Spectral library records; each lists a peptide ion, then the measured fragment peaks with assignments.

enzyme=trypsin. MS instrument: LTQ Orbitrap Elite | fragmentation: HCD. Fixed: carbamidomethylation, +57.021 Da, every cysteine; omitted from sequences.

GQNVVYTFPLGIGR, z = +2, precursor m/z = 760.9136
120.081 136 imm(F)
186.087 199 b2
186.122 120
202.082 473
230.112 215
300.128 265 b3
314.134 385
315.167 460
371.202 186 a4
399.194 216 b4
427.219 226
609.780 112
611.342 172 y11^2
612.383 288 y6
632.377 392
683.893 117
732.403 249 y13^2
745.456 145
746.472 127
755.397 138
796.400 432
860.493 349 y8
878.437 131
889.422 147
901.530 119
902.552 185
909.487 222
916.527 201
980.518 357
988.482 149 b9-H2O
1023.560 999 y9
1029.609 187
1042.607 245
1093.602 291
1105.605 214 y10-NH3
1106.612 524
1122.628 879 y10
1205.683 139
1206.677 171
1335.733 150 y12
Conf.: very high

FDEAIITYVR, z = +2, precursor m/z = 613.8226
120.081 461 imm(F)
129.102 129
136.075 422 imm(Y)
143.117 112
175.119 242 y1
217.096 102
235.107 232 a2
242.149 87
249.159 126
258.143 344
263.102 585 b2
316.113 160 int(DEA)
357.068 94
374.214 233
392.143 248 b3
463.181 342 b4
472.285 91
505.254 340
537.313 131
538.300 451 y4
651.382 999 y5
662.892 89
672.402 114
691.331 695
728.412 293
743.444 160
764.466 620 y6
780.440 92
783.934 200
800.448 135
806.359 963
808.354 109
834.977 136
835.501 495 y7
840.476 99
842.502 96
863.475 217
964.550 397 y8
969.422 908
1079.572 259 y9
Conf.: very high